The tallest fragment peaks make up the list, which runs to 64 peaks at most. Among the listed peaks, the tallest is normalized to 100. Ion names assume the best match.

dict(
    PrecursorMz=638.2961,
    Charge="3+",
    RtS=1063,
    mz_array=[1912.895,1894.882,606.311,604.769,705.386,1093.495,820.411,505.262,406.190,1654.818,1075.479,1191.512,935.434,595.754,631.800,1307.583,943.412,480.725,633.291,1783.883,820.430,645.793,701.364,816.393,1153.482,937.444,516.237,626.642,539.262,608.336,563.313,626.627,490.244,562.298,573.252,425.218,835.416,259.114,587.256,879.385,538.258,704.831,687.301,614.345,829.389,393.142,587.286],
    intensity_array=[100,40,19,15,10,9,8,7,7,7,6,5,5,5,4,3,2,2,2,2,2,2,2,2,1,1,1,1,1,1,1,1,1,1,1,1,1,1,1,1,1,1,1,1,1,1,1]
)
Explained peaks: y3 = 406.19, y4 = 505.26, y5 = 606.31, y6 = 705.39, y7 = 820.41, y8 = 935.43, y14 = 1654.82, y15 = 1783.88, b6 = 701.36, b9 = 1093.50, b10^2 = 604.77, b11 = 1307.58, b12^2 = 704.83, b8-18^2 = 480.73, b9-18 = 1075.48, b10-17 = 1191.51, b10-18^2 = 595.75, b11-17^2 = 645.79, prec = 1912.90
ID: EEAKKDNYDDVTVC(cam)AR
P(correct): 0.90
Chemical formula: C78H125N23O31S
Error: +1.7 ppm
Matched intensity: 73%
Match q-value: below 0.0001
Measured neutral mass: 1911.866 Da
Stretches of unproven order: A3-D6, N7-Y8, C14-R16

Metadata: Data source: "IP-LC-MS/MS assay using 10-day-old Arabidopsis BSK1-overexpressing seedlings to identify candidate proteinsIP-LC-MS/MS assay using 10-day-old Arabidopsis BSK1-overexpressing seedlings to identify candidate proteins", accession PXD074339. Origin (species): Arabidopsis thaliana. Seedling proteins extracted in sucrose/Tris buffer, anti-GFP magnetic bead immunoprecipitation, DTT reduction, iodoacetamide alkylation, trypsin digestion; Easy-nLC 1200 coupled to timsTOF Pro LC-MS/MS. Protein cleavage by trypsin. Instrument: timsTOF Pro; fragmentation: CID.